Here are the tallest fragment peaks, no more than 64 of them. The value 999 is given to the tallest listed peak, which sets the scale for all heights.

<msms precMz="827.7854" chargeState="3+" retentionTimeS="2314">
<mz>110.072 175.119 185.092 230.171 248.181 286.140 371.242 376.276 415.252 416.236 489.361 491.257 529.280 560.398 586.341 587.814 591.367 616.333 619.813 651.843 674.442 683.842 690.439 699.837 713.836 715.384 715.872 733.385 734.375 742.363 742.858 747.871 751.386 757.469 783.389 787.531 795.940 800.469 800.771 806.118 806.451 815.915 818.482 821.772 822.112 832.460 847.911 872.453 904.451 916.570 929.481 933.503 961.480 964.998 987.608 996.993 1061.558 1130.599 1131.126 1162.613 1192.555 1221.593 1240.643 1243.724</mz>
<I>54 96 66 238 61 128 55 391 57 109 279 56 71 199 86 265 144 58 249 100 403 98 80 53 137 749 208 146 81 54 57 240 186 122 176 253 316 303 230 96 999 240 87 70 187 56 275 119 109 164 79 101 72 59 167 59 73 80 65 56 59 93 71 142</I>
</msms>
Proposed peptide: (tmt)-M(ox)K(tmt)EEMDGAQAELNALK(tmt), medium; or (tmt)-MK(tmt)EEM(ox)DGAQAELNALK(tmt), very low
Annotation (best match): cleaved tag (230.17) | y1 (376.28) | y2 (489.36) | y3 (560.40) | b6 2+ (619.81) | y4 (674.44) | b8 2+ (683.84) | b9 2+ (747.87) | b10 2+ (783.39) | y5 (787.53) | prec-CH4SO 3+ (806.45) | prec-H2O 3+ (821.77) | prec-NH3 3+ (822.11) | b11 2+ (847.91) | b12 2+ (904.45) | y6 (916.57) | b13 2+ (961.48) | y7 (987.61) | b14 2+ (996.99) | b6-NH3 (1221.59) | y10 (1243.72)

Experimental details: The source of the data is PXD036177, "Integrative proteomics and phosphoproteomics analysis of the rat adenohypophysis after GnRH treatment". Organism of origin: Rattus norvegicus. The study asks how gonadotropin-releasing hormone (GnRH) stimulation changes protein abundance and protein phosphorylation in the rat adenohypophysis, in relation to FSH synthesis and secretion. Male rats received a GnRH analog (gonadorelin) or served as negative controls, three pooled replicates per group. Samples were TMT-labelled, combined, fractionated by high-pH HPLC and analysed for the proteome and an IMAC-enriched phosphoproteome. Recorded for this sample: material: adenohypophysis; multiplexed conditions: negative control and GnRH (gonadorelin) treated. Proteins were digested with trypsin. The measurements used Q Exactive HF as the mass spectrometer and HCD for fragmentation.